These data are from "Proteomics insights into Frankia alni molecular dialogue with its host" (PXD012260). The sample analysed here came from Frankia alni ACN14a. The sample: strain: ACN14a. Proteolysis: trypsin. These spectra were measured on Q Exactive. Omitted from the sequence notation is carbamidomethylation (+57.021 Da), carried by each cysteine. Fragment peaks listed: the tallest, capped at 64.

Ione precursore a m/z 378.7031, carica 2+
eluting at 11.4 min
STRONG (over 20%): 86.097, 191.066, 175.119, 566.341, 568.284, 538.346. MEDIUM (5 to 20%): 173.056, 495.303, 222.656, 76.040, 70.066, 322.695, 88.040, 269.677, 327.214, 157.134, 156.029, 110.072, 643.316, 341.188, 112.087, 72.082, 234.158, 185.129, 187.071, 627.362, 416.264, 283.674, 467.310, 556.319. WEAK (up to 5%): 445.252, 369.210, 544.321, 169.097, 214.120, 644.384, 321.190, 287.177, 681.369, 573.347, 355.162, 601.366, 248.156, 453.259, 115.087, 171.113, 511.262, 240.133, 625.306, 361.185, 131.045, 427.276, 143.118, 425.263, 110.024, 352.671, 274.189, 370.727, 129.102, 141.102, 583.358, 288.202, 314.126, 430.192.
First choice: LGRPAADG
Estimated probability: 99%
Chemical formula: C31H53N11O11
Theoretical neutral mass: 755.3926 Da
Share of listed intensity explained: 63%
Bonds covered: 6 of 7
Species: Frankia alni
Residues the ladder does not order: P4-A5
Peak labels: 70.07: Imm-P, 76.04: y1+, 86.10: Imm-L/I, 88.04: Imm-D, 112.09: Imm-R-NH3, 141.10: internal PA-CO, 143.12: a2+, 169.10: internal PA, 171.11: b2+, 173.06: y2-H2O+, 187.07: internal AD, 191.07: y2+, 240.13: internal PAA, 248.16: b5++, 283.67: b6++, 327.21: b3+, 341.19: b7++, 355.16: internal PAAD, 430.19: y5+, 467.31: a5+, 495.30: b5+, 538.35: a6+, 566.34: b6+, 568.28: y6-H2O+, 625.31: y7-H2O+, 643.32: y7+, 681.37: b7+